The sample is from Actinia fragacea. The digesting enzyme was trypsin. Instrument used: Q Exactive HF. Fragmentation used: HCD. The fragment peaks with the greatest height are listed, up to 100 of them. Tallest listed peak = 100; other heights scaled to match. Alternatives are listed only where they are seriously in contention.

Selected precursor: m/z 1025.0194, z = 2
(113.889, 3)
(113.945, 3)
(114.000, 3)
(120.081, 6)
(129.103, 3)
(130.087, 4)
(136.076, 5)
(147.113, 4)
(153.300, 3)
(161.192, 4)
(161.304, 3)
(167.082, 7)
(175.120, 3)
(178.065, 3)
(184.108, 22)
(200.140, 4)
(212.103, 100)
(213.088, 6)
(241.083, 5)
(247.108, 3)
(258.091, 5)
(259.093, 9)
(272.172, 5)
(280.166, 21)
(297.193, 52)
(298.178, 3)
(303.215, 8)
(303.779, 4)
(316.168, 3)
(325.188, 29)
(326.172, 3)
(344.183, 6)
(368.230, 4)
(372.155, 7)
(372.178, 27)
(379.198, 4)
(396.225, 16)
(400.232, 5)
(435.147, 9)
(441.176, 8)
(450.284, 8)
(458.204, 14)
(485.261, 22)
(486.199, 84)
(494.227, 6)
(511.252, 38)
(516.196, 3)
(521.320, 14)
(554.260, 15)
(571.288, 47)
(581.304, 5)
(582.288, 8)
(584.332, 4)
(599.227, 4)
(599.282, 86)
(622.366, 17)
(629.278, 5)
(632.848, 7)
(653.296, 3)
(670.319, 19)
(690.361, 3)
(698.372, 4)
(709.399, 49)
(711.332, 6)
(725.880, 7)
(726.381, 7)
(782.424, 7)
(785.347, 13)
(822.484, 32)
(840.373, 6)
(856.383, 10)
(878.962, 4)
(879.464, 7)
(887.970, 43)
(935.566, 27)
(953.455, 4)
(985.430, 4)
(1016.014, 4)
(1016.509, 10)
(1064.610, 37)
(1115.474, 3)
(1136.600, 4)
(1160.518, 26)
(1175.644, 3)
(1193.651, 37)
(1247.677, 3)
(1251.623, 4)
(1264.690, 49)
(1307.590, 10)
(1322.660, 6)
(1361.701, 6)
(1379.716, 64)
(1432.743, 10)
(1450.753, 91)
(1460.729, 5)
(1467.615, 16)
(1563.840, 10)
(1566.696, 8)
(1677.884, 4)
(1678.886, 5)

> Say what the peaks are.
147.113 -> y1 +K; 303.215 -> y2 +R; 450.284 -> y3 +F; 521.320 -> y4 +A; 622.366 -> y5 +T; 709.399 -> y6 +S; 822.484 -> y7 +L; 935.566 -> y8 +L; 1064.610 -> y9 +E; 1193.651 -> y10 +E; 1264.690 -> y11 +A; 632.848 -> y11²⁺; 1379.716 -> y12 +D; 690.361 -> y12²⁺; 1450.753 -> y13 +A; 725.880 -> y13²⁺; 1563.840 -> y14 +I; 782.424 -> y14²⁺; 1677.884 -> y15 +N; 887.970 -> y16²⁺ +P; 372.155 -> b3 +(pyro)-QYP; 486.199 -> b4 +N; 599.282 -> b5 +I; 670.319 -> b6 +A; 785.347 -> b7 +D; 856.383 -> b8 +A; 985.430 -> b9 +E; 129.103 -> y1-H2O; 130.087 -> y1-NH3; 1175.644 -> y10-H2O; 1361.701 -> y12-H2O; 1432.743 -> y13-H2O; 878.962 -> y16-H2O²⁺; 879.464 -> y16-NH3²⁺; 653.296 -> b6-NH3; 247.108 -> a2; 458.204 -> a4; 571.288 -> a5; 1016.014 -> parent-H2O²⁺; 1016.509 -> parent-NH3²⁺; 184.108 -> internal PN-CO; 212.103 -> internal PN; 241.083 -> internal EE-H2O; 259.093 -> internal EE; 325.188 -> internal PNI; 372.178 -> internal EEL; 396.225 -> internal PNIA; 485.261 -> internal EELL; 511.252 -> internal PNIAD; 582.288 -> internal PNIADA; 120.081 -> immonium F; 136.076 -> immonium Y; 726.381 -> y13²⁺ iso1; 1678.886 -> y15 iso1

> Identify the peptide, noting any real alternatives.
(pyro)-QYPNIADAEELLSTAFRK, probability 99%

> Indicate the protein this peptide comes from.
Uncharacterized protein LOC116306116 (LOC116306116, A0A6P8IXB5, Actinia tenebrosa), residues 528 to 545.

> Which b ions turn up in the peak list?
b3, b4, b5, b6, b7, b8 and b9.

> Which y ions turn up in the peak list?
y1, y2, y3, y4, y5, y6, y7, y8, y9, y10, y11, y12, y13, y14, y15 and y16.

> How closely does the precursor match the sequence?
The theoretical value, m/z 1025.0180, yields a relative error of +1.4 ppm.